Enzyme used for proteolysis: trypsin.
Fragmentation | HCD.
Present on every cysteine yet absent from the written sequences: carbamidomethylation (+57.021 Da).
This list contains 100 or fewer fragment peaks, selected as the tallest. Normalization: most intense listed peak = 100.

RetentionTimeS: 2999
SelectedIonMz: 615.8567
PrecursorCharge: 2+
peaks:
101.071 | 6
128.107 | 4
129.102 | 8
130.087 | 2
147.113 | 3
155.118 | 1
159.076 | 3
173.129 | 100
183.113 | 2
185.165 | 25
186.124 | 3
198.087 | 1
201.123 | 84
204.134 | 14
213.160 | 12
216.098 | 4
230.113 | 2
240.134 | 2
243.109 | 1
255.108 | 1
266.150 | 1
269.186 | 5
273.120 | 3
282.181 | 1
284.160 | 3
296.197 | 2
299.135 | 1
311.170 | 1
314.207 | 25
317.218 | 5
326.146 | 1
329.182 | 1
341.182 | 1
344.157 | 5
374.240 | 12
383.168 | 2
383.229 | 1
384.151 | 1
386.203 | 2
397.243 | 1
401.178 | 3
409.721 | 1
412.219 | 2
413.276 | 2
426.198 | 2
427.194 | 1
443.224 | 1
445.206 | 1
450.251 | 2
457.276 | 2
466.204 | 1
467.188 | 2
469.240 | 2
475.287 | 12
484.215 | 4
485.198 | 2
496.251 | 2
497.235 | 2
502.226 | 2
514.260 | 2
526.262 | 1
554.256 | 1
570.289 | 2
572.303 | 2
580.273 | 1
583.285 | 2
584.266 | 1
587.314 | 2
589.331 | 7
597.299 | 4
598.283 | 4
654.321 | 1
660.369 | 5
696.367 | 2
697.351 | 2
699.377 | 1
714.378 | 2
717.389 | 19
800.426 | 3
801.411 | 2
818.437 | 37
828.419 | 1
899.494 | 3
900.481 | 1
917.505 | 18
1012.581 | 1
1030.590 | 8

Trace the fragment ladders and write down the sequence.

The precursor, m/z 615.8567 with charge state 2+, has neutral mass 1229.699 Da.

With water plus a proton (19.018) as the starting point, the y ladder from the C-terminus reads:
y1 147.113: +128.095 = K
y2 204.134: +57.021 = G
y3 317.218: +113.084 = L/I
y4 374.240: +57.022 = G
y5 475.287: +101.047 = T
y6 589.331: +114.044 = N
y7 660.369: +71.038 = A
y8 717.389: +57.020 = G
y9 818.437: +101.048 = T
y10 917.505: +99.068 = V
y11 1030.590: +113.085 = L/I
End of the y ladder to MH+: 200.12 = maybe L/I + S, or T + V; order not shown

Starting from a proton (1.007), the b series reads from the N-terminus:
b2 201.123: +200.116 = maybe L/I + S, or T + V; order not shown
b3 314.207: +113.084 = L/I
b4 413.276: +99.069 = V

The steps fix [gap 200.116]LVTGANTGLGK, where a mass stands for residues that they leave open. Mass does not tell L from I, so L stands for either.

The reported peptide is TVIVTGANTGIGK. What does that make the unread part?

Gap 200.116 -> TV (200.116)
Its calculated mass is 1229.698 Da, and the precursor gives 1229.699.

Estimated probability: 0.99
Peak identities: {"129.102": "y1-H2O", "130.087": "y1-NH3", "147.113": "y1", "159.076": "int TG", "173.129": "a2", "183.113": "b2-H2O", "185.165": "int VI-CO", "186.124": "y2-H2O", "198.087": "int NT-H2O", "201.123": "b2", "204.134": "y2", "213.160": "int VI", "216.098": "int NT", "230.113": "int TGA", "243.109": "int GAN", "255.108": "int NTG-H2O", "273.120": "int NTG", "296.197": "b3-H2O", "314.207": "b3", "317.218": "y3", "329.182": "int VTGA", "344.157": "int TGAN", "374.240": "y4", "386.203": "int NTGI", "409.721": "y9++", "413.276": "b4", "450.251": "y10-H2O++", "457.276": "y5-H2O", "475.287": "y5", "572.303": "y6-NH3", "589.331": "y6", "660.369": "y7", "699.377": "y8-H2O", "717.389": "y8", "800.426": "y9-H2O", "801.411": "y9-NH3", "818.437": "y9", "899.494": "y10-H2O", "900.481": "y10-NH3", "917.505": "y10", "1012.581": "y11-H2O", "1030.590": "y11"}